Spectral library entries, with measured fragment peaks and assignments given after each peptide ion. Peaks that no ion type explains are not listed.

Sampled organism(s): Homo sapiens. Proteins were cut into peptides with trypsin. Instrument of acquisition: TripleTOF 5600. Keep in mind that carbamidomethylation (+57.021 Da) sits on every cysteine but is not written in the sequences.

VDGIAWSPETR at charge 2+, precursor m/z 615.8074
86.097 20 immonium L/I
175.122 9 y1
272.126 31 b3
276.163 26 y2
286.142 11 y5-H2O^2
502.259 22 y4
589.299 66 y5
642.326 11 b6
775.388 77 y6
846.404 100 y7
1016.514 23 y9
1131.536 13 y10
Confidence in the match: 99%